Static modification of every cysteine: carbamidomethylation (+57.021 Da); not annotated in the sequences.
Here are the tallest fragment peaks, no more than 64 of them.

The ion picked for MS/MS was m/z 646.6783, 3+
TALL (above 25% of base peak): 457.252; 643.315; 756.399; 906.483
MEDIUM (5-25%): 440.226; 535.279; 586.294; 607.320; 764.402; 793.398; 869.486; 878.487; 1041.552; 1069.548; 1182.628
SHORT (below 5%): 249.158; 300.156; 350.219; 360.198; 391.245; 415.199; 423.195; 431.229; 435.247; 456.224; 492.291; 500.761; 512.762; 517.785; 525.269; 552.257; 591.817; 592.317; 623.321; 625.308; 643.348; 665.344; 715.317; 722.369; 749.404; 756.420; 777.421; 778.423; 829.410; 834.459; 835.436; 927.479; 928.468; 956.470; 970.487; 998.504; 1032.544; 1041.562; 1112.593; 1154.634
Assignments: 360.20: y3, 457.25: y4, 586.29: y5, 643.32: y6, 756.40: y7, 869.49: y8, 435.25: y8 2+, 1032.54: y9, 492.29: b5, 607.32: b6, 793.40: b7, 906.48: b8, 1069.55: b9, 535.28: b9 2+, 1182.63: b10, 591.82: b10 2+, 440.23: y4-NH3, 625.31: y6-H2O, 878.49: a8, 1041.55: a9, 1154.63: a10, 300.16: int IGE, 350.22: int VLH, 415.20: int DWL, 552.26: int LHDW, 592.32: b10 2+ iso1
Putative IDs:
- AAVLHDWLYLIGEPGQR	very strong
Modifications: none
Chemical formula: C90H136N24O24
Explained intensity: 87%
Protein's organism: Caulobacter vibrioides
Neutral mass: 1937.013 Da

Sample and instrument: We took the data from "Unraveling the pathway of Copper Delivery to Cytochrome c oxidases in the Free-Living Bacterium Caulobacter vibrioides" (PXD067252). In terms of species, the sample is from Caulobacter vibrioides NA1000. Recorded for this sample: strain: NA1000; material: whole cells. The protease used was trypsin. Instrument | timsTOF Pro.